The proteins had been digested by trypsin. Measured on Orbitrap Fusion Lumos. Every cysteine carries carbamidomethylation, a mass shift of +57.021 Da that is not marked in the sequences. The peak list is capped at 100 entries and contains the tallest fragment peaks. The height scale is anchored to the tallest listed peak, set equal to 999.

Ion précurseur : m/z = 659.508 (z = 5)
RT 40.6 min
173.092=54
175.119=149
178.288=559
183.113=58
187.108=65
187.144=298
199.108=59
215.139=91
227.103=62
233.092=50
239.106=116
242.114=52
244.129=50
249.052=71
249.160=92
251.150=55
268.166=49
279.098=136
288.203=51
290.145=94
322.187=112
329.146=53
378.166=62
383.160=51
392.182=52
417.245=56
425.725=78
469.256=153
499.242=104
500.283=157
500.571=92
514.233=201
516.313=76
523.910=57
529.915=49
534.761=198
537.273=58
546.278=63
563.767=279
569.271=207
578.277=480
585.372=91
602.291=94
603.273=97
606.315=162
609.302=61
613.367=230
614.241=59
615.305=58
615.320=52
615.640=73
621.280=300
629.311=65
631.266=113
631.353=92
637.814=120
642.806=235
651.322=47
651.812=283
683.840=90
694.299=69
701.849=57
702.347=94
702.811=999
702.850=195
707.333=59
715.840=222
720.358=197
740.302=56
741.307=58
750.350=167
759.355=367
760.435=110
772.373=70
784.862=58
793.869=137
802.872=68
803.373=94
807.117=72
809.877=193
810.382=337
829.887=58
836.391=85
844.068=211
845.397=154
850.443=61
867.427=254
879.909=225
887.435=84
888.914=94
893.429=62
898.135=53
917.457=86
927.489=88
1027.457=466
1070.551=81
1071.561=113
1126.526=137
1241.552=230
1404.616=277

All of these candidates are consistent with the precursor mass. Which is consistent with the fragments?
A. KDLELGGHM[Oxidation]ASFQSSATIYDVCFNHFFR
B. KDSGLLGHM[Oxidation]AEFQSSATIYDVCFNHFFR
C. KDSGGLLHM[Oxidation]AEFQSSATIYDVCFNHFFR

It is A, KDLELGGHM[Oxidation]ASFQSSATIYDVCFNHFFR. b and y ions that find a matching peak: 27 for A, 23 for B and 23 for C.

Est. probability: 99%
Peaks accounted for:
702.81 y10 2+
578.28 b11 2+
1027.46 y7
759.36 b14 2+
810.38 y12 2+ iso1
621.28 y9 2+
187.14 internal TI-CO
651.81 b12 2+
563.77 y8 2+
1404.62 y10
867.43 y6
642.81 b12-H2O 2+
1241.55 y9
879.91 b17-H2O 2+
715.84 b13 2+
569.27 b11-H2O 2+
514.23 y7 2+
534.76 b10 2+
720.36 y5
809.88 y12 2+
750.35 b14-H2O 2+
606.32 y4
845.40 y13 2+
469.26 y3
175.12 y1
793.87 b15-H2O 2+
1126.53 y8
279.10 internal YD
322.19 y2
499.24 b9 2+
888.91 b17 2+
803.37 b15 2+ iso1
215.14 internal TI
836.39 y13-H2O 2+
425.73 b8 2+
694.30 y10-NH3 2+
802.87 b15 2+
227.10 b2-NH3
378.17 internal YDV
850.44 b8
707.33 b13-NH3 2+
173.09 internal AT
392.18 internal IYD
244.13 b2